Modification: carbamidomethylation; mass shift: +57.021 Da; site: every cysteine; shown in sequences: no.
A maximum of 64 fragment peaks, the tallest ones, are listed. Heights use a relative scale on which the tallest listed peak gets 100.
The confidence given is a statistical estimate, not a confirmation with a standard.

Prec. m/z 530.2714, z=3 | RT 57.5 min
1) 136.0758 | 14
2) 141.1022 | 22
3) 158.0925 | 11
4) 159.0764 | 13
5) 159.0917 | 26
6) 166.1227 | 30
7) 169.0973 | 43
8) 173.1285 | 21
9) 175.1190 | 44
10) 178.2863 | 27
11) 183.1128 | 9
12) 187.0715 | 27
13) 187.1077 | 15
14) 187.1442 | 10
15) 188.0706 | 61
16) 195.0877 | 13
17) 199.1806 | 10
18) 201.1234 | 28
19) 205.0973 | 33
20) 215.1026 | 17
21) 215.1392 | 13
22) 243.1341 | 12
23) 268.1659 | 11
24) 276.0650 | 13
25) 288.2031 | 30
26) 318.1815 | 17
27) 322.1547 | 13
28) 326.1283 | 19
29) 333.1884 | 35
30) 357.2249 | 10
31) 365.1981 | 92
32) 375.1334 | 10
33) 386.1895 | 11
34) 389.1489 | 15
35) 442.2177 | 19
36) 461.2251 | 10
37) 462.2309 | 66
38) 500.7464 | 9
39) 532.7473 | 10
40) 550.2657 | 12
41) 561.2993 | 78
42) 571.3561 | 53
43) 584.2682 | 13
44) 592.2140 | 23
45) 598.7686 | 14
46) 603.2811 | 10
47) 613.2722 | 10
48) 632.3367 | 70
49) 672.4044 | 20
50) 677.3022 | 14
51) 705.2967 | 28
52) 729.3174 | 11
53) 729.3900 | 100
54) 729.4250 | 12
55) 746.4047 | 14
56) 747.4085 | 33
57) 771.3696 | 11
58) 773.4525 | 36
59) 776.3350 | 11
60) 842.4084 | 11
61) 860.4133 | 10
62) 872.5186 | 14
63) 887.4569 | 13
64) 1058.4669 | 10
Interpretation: LTLCDVSAPAVEASR
Assignment confidence: near certain, 99%
Other candidates: none close
Error: -0.2 ppm | Bonds covered: 9 of 14 | Protein: Ribosomal RNA small subunit methyltransferase C (rsmC, Q8X510) | Organism: Escherichia coli | Neutral mass: 1587.792 Da | Stretches of unproven order: L1-T2, L3-D5, S7-A8, A13-S14
Fragment ions: y7 729.3900, y7++ 365.1981, y5 561.2993, y6 632.3367, y4 462.2309, y1 175.1190, y3 333.1884, LCD internal 389.1489, b2 215.1392, y9 887.4569, PAV internal 268.1659, y1-NH3 158.0925, b7-H2O 771.3696, b8-H2O 842.4084, a2 187.1442, b5 603.2811, b8 860.4133, CDV internal 375.1334

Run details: The biological material was derived from Escherichia coli. The sample: run type: fraction series; strain: K12; material: affinity pull-down eluate from cell lysate; genotype: SPA-tagged nusG; treatment: anti-FLAG pull-down, bait NusG; extract: sulfo-SDA crosslinked tryptic peptides, peptide size exclusion fraction; fraction: SEC fraction 10. Proteins were subjected to digestion with trypsin. Instrument = Orbitrap Fusion Lumos.